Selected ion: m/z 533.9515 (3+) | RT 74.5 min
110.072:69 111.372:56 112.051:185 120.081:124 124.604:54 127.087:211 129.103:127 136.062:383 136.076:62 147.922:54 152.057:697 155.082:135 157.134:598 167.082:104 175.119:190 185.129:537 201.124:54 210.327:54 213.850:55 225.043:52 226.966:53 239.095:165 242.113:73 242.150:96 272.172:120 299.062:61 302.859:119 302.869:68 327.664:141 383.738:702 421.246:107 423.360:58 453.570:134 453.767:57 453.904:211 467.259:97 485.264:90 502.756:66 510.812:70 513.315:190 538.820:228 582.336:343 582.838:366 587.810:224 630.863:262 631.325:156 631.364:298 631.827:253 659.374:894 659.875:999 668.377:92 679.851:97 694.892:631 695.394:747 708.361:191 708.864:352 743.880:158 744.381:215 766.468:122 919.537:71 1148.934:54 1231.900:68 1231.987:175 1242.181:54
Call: LAGPSGLAS[Phospho]PRPLQR
Probability correct: 99%
Elemental formula: C66H115N22O22P | Calculated mass: 1598.8294 Da | Precursor mass error: +2.0 ppm | Explained intensity: 67% | Cleavages seen: 9 of 14 | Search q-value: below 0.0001 | From protein: SH3 and multiple ankyrin repeat domains protein 3 (SHANK3, Q9BYB0)
Assigned peaks:
  659.875 y13-H3PO4++ 13C
  659.374 y13-H3PO4++
  695.394 y14-H3PO4++ 13C
  383.738 y6++
  694.892 y14-H3PO4++
  157.134 a2
  185.129 b2
  582.838 y11-H3PO4++ 13C
  582.336 y11-H3PO4++
  631.364 y12-H3PO4++ 13C
  630.863 y12-H3PO4++
  538.820 y10-H3PO4++
  587.810 y10++
  744.381 y14++ 13C
  127.087 GP-CO internal
  453.904 y12+++ 13C
  708.361 y13++
  513.315 y4
  175.119 y1
  743.880 y14++
  631.325 y11++
  155.082 GP internal
  453.570 y12+++
  766.468 y6
  679.851 y12++
  242.150 b3
  242.113 GPS internal
  502.756 y8++
  453.767 y8-H3PO4++

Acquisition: The sample was prepared from Homo sapiens. Postmortem brain regions affected in the limbic stage of Alzheimer's disease (Braak III-IV) were compared with control brains by global proteomics, acetylation stoichiometry and phosphoproteomics. The regions are total hippocampus, CA1, entorhinal cortex and perirhinal cortex. Only 7 runs are deposited here, all from Alzheimer's disease tissue, mostly phosphoproteome runs. Sample details: material: brain tissue, entorhinal cortex; clinical group: Alzheimer's disease (Braak stage III-IV); extract: Fe(III)-IMAC phosphopeptide enrichment. The proteins had been digested by trypsin. How were the spectra acquired? On Q Exactive HF, using HCD.